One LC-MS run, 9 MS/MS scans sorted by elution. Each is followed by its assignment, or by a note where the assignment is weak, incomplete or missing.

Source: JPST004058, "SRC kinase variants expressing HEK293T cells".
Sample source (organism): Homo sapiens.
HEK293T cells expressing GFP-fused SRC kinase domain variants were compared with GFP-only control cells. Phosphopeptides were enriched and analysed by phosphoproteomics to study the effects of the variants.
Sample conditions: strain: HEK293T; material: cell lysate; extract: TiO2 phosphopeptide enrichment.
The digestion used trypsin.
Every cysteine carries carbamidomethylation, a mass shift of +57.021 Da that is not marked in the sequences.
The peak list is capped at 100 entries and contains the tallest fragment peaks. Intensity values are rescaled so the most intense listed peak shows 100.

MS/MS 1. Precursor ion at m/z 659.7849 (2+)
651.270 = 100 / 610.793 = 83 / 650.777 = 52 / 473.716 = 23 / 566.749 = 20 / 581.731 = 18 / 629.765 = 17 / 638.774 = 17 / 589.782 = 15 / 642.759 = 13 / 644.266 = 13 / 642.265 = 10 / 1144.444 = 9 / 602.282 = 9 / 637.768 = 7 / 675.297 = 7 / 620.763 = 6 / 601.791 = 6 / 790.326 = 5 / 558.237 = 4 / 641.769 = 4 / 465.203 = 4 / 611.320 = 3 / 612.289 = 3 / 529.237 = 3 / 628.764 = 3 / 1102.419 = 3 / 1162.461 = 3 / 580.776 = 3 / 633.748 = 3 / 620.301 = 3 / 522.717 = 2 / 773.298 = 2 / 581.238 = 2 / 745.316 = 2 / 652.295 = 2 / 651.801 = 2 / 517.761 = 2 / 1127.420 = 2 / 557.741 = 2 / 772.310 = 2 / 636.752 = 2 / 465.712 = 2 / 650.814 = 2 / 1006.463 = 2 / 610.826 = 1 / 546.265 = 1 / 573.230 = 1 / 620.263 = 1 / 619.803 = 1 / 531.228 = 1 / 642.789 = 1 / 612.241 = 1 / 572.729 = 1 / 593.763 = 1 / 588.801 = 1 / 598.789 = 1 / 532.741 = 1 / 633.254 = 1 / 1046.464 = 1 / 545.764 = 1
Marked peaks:
675.297 → y4
790.326 → y5
473.716 → y6^2
531.228 → y7^2
566.749 → y8^2
529.237 → b5
644.266 → b6
745.316 → b7
1144.444 → b9
572.729 → b9^2
772.310 → y5-H2O
773.298 → y5-NH3
465.203 → y6-NH3^2
522.717 → y7-NH3^2
557.741 → y8-H2O^2
558.237 → y8-NH3^2
1127.420 → b9-NH3
610.793 → prec-H3PO4^2
650.777 → prec-H2O^2
651.270 → prec-NH3^2
573.230 → b9^2 isotope
Best match: GEADRDTY[+79.9663]RR
Posterior probability: 0.90
Runners-up: GEADRDT[+79.9663]YRR (0.10)
Same sequence; the site is what is uncertain.

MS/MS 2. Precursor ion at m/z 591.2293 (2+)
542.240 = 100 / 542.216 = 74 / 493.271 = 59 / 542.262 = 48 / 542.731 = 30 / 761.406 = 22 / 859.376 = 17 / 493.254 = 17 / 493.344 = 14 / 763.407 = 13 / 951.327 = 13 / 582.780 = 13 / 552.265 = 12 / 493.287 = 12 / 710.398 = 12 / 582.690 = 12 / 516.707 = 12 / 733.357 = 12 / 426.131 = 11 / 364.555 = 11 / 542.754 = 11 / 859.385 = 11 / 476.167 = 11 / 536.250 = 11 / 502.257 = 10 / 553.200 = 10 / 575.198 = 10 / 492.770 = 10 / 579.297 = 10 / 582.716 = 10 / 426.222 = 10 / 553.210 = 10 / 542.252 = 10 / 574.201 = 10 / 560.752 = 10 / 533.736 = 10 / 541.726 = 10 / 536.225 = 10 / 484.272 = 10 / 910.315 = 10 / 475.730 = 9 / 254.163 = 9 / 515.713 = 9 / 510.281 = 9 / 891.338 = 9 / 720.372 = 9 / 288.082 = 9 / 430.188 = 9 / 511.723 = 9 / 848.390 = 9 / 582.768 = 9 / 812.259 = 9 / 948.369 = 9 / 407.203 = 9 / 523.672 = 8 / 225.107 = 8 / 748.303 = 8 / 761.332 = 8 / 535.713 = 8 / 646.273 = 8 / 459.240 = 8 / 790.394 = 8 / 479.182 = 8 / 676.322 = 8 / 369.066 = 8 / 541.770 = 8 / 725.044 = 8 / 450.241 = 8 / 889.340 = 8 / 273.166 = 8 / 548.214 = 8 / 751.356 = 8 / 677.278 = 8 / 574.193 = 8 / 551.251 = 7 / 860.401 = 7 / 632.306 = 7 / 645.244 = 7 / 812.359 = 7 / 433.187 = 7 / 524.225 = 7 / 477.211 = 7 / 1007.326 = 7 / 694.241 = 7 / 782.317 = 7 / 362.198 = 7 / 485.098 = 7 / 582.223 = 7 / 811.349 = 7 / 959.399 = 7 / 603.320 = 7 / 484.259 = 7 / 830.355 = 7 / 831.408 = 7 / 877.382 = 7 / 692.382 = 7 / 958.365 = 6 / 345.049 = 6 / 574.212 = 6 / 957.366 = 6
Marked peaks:
510.281 → y4
677.278 → y5
957.366 → y7
479.182 → y7^2
1007.326 → b8
493.254 → y4-NH3
579.297 → y5-H3PO4
692.382 → y6-H3PO4
859.385 → y7-H3PO4
430.188 → y7-H3PO4^2
407.203 → b4-H3PO4
574.201 → b5-H3PO4
542.240 → prec-H3PO4^2
582.223 → prec-H2O^2
582.716 → prec-NH3^2
958.365 → y7 isotope
Best match: SHS[+79.9663]LS[+79.9663]PTHR
Posterior probability: 0.75
Runners-up: S[+79.9663]HSLS[+79.9663]PTHR (0.20)
Same sequence; the site is what is uncertain.

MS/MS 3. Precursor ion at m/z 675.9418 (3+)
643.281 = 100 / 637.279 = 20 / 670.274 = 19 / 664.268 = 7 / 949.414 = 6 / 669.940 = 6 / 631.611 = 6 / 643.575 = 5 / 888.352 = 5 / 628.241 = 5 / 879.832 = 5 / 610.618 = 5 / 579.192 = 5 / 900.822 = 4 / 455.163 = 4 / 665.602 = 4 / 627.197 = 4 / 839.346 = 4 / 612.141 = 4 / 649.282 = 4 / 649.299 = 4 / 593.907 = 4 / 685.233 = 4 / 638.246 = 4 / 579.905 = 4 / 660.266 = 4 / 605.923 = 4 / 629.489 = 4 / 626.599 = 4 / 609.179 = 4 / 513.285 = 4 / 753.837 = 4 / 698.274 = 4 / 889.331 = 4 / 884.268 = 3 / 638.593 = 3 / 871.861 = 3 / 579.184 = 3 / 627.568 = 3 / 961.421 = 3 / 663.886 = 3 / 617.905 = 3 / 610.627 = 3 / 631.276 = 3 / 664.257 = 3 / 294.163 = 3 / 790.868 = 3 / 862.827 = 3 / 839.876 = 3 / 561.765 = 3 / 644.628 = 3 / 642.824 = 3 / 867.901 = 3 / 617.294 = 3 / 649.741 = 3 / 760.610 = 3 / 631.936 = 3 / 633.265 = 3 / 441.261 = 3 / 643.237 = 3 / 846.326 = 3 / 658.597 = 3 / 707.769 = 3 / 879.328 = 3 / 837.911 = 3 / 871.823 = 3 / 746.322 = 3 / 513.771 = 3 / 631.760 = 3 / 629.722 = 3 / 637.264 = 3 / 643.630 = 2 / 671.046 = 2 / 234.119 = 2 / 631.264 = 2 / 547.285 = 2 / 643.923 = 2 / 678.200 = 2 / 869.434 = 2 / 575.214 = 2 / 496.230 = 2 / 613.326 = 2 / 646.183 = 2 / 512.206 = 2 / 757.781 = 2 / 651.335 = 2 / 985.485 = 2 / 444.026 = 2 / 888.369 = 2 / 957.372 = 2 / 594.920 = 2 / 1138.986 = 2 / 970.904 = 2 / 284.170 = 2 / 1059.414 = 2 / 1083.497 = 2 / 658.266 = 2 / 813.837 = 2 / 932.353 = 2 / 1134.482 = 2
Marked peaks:
284.170 → y2
613.326 → y5
869.434 → y7
698.274 → y11^2
638.246 → y15^3
631.276 → b5
579.184 → b9^2
871.823 → b14^2
631.760 → y10-H2O^2
649.282 → y11-H3PO4^2
839.346 → y14-H3PO4^2
879.328 → y14-H2O^2
879.832 → y14-NH3^2
658.266 → b11-H3PO4^2
862.827 → b14-H2O^2
643.281 → prec-H3PO4^3
669.940 → prec-H2O^3
670.274 → prec-NH3^3
Best match: LHGRS[+79.9663]DES[+79.9663]DQQESLHK
Posterior probability: 0.80
Runners-up: LHGRSDES[+79.9663]DQQES[+79.9663]LHK (0.05); none of these (0.15)
Same sequence; the site is what is uncertain.

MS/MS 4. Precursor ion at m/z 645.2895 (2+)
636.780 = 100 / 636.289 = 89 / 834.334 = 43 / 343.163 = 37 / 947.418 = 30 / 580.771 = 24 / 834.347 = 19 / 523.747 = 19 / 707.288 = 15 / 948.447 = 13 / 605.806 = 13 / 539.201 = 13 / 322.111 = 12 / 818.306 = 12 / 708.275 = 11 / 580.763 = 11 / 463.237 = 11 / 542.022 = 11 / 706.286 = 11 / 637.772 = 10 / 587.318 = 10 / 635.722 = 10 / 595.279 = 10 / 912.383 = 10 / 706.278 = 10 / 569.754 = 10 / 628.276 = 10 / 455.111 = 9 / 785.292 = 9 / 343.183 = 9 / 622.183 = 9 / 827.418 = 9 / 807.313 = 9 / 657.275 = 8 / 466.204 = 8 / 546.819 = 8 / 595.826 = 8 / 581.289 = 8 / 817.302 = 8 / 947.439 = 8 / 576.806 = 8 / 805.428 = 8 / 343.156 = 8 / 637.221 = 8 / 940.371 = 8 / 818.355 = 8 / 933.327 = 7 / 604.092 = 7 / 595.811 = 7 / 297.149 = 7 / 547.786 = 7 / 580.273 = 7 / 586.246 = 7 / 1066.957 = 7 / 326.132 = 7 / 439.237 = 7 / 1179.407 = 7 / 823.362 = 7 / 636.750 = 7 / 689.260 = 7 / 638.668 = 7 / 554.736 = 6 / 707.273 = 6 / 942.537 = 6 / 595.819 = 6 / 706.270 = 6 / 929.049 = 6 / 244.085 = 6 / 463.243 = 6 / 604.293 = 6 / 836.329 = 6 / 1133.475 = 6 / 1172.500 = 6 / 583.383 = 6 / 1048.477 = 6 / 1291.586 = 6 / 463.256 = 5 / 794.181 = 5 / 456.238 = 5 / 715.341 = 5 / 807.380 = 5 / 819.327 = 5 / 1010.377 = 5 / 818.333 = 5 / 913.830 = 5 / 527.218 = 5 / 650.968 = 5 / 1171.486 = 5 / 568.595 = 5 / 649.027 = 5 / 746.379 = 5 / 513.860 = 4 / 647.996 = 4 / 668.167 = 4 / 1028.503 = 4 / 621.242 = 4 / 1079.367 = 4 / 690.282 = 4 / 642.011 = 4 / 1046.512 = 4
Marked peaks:
463.243 → y3
706.278 → y4
834.334 → y5
947.418 → y6
523.747 → y7^2
580.771 → y8^2
343.163 → b3
456.238 → b4
689.260 → y4-NH3
817.302 → y5-NH3
326.132 → b3-NH3
636.289 → prec-H2O^2
636.780 → prec-NH3^2
Best match: ENVLQY[+79.9663]CRK
Posterior probability: 0.99
Runners-up: n/a

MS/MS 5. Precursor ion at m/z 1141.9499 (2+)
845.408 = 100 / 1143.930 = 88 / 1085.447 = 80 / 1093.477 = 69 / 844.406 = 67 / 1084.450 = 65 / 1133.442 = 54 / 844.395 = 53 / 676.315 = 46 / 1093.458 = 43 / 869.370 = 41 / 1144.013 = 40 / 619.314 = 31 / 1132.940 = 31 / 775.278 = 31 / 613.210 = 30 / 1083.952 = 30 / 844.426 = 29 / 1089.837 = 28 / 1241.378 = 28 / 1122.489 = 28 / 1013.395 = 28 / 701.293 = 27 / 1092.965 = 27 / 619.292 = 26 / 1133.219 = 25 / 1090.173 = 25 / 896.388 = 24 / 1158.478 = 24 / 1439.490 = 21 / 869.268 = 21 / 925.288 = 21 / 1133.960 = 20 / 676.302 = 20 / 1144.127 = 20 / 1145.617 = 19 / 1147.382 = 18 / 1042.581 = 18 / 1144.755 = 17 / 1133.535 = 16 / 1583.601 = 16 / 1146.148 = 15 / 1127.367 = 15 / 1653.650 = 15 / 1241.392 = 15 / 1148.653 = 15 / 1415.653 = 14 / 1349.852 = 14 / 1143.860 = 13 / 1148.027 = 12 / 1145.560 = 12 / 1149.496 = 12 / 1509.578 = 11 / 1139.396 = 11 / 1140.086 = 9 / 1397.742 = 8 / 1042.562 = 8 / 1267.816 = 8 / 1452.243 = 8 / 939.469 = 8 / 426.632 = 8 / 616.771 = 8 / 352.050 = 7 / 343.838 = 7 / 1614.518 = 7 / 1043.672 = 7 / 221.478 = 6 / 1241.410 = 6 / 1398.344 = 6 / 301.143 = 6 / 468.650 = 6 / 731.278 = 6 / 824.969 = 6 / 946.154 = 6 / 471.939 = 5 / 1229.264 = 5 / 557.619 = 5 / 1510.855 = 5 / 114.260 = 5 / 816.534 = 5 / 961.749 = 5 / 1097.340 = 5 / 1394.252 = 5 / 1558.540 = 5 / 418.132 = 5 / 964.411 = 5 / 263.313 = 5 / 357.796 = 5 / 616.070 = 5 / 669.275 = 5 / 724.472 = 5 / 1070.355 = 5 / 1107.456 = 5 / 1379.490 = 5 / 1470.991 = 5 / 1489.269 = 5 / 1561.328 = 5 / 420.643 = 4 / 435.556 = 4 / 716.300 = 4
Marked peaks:
619.292 → y5
676.315 → y6
844.406 → y8
1122.489 → y10
1653.650 → y15
1013.395 → y19^2
1439.490 → b13
964.411 → y19-H3PO4^2
613.210 → b6-NH3
1509.578 → b15-H3PO4
1092.965 → prec-H3PO4^2
1132.940 → prec-H2O^2
1133.442 → prec-NH3^2
1093.458 → prec-H3PO4^2 isotope
Best match: QEEGADASEEDPT[+79.9663]PAGEEDVK
Posterior probability: 0.60
Runners-up: QEEGADAS[+79.9663]EEDPTPAGEEDVK (0.30)
Same sequence; the site is what is uncertain.

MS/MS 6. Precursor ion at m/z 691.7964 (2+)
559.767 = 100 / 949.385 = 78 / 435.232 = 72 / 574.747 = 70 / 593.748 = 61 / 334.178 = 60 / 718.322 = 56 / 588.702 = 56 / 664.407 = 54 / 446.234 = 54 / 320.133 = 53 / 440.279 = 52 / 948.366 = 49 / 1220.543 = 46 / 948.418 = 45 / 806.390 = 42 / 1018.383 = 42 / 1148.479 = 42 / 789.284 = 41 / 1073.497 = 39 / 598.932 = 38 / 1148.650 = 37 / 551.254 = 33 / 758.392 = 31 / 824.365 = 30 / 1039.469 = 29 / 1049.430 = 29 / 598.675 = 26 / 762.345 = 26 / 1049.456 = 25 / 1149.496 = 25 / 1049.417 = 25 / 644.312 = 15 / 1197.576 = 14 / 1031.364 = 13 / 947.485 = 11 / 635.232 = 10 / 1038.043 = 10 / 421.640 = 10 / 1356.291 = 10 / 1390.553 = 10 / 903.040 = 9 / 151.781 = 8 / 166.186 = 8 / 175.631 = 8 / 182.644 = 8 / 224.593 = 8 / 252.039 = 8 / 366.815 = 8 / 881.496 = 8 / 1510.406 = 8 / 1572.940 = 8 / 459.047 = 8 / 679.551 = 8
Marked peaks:
718.322 → y5
948.366 → y7
1049.417 → y8
1148.479 → y9
574.747 → y9^2
334.178 → b3
435.232 → b4
Best match: YAVTDDY[+79.9663]QLSK
Posterior probability: 0.85
Runners-up: none of these (0.15)

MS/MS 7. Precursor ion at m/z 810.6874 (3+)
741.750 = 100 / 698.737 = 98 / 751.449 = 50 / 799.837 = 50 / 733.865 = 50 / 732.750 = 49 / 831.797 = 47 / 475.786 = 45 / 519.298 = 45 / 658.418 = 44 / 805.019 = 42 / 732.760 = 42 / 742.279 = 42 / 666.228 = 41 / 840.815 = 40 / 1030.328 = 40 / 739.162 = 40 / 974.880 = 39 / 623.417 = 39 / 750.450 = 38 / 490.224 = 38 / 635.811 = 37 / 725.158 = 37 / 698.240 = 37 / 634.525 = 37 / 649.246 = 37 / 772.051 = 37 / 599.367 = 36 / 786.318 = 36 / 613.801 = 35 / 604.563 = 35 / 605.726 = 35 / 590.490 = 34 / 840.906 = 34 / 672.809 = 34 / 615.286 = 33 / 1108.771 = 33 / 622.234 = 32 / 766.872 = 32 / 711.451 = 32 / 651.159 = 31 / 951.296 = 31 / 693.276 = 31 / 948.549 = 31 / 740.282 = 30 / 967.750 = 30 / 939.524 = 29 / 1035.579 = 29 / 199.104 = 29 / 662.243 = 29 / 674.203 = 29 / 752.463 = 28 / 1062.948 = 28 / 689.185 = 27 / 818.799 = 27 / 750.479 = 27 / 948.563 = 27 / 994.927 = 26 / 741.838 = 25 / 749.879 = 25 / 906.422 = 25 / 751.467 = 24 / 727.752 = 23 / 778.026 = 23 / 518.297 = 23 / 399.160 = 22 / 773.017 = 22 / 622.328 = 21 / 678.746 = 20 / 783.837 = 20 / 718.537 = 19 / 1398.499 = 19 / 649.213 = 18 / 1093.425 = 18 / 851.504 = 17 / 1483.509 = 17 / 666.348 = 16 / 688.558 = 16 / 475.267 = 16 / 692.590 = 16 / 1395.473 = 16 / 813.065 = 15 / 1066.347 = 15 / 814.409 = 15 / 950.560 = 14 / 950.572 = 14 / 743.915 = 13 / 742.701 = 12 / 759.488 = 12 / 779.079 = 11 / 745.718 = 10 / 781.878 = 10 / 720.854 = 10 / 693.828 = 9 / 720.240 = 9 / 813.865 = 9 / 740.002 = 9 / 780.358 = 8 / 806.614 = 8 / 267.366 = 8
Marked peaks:
750.450 → y7
851.504 → y8
948.549 → y9
1035.579 → y10
518.297 → y10^2
1395.473 → b12
698.240 → b12^2
741.750 → b13^2
840.815 → b15^2
814.409 → y15-NH3^2
399.160 → b4-H3PO4
649.246 → b12-H3PO4^2
732.750 → b13-H2O^2
831.797 → b15-H2O^2
778.026 → prec-H3PO4^3
805.019 → prec-NH3^3
Best match: S[+79.9663]NSQSDSHDEEVSPTPPNPVVK
Posterior probability: 0.50
Runners-up: SNS[+79.9663]QSDSHDEEVSPTPPNPVVK (0.05); none of these (0.45)
Same sequence; the site is what is uncertain.

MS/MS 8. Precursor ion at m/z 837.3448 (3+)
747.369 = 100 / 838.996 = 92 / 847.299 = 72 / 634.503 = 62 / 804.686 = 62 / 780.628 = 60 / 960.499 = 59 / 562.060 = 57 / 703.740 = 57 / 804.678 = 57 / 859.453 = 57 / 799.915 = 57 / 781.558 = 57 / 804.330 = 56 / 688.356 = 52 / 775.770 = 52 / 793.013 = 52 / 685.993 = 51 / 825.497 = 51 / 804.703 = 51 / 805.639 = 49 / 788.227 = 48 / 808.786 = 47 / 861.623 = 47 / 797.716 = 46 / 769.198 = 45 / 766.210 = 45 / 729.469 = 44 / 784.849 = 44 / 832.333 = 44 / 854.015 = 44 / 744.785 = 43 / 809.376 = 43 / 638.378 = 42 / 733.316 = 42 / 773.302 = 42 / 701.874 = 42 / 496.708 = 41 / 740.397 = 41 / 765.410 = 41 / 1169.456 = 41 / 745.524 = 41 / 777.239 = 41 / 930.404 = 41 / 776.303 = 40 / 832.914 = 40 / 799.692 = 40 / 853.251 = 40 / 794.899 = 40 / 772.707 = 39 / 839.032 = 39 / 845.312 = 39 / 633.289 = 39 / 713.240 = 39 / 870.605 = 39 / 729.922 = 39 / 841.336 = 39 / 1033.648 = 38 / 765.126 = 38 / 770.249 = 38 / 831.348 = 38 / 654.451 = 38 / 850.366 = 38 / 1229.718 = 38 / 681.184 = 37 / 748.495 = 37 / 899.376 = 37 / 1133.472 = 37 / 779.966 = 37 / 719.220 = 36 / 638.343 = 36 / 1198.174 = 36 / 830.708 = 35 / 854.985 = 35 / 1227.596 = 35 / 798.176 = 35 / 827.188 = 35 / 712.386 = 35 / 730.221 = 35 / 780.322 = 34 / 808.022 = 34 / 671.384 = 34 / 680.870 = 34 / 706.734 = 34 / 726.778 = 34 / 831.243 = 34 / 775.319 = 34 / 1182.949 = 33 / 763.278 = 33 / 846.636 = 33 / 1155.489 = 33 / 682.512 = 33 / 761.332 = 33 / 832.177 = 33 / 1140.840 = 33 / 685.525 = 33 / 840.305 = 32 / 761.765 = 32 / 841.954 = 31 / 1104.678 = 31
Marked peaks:
859.453 → y7
960.499 → y8
765.410 → y13^2
719.220 → b11^2
775.770 → b12^2
799.915 → y14-H3PO4^2
726.778 → b12-H3PO4^2
1133.472 → b19-H3PO4^2
804.686 → prec-H3PO4^3
831.348 → prec-H2O^3
Best match: MEEES[+79.9663]QS[+79.9663]QGRDLTLEENQVK
Posterior probability: 0.90
Runners-up: n/a

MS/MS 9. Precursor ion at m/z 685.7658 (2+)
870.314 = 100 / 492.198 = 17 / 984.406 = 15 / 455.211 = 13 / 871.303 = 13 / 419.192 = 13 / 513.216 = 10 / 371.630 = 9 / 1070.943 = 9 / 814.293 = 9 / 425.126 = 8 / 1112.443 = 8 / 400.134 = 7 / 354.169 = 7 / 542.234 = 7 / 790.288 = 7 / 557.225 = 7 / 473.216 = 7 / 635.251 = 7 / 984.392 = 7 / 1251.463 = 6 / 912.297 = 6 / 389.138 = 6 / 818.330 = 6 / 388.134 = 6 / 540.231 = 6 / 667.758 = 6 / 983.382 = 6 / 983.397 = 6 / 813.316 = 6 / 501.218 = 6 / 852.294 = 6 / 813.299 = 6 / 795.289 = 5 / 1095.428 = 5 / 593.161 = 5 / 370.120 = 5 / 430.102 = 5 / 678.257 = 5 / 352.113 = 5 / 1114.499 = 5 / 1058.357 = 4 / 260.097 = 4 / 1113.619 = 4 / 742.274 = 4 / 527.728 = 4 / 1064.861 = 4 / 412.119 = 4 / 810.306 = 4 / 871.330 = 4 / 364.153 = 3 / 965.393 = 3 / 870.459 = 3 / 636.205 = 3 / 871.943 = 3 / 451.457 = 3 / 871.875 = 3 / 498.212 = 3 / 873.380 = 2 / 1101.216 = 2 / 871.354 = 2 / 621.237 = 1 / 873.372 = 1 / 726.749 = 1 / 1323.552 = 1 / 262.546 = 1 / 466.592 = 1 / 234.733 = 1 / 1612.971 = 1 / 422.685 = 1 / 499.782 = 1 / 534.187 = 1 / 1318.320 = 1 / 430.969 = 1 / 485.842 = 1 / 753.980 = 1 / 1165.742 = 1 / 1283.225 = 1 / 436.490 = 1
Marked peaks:
813.299 → y5
870.314 → y6
983.397 → y7
492.198 → y7^2
1112.443 → y8
621.237 → y9^2
388.134 → b3
501.218 → b4
795.289 → y5-H2O
852.294 → y6-H2O
965.393 → y7-H2O
1095.428 → y8-NH3
370.120 → b3-H2O
540.231 → b5-H2O
912.297 → b7-H2O
430.102 → internal-GEY[+79.9663]
593.161 → internal-GEY[+79.9663]Y
984.392 → y7 isotope
Best match: EEELGEY[+79.9663]YMK
Posterior probability: 0.85
Runners-up: EEELGEYY[+79.9663]MK (0.10)
Same sequence; the site is what is uncertain.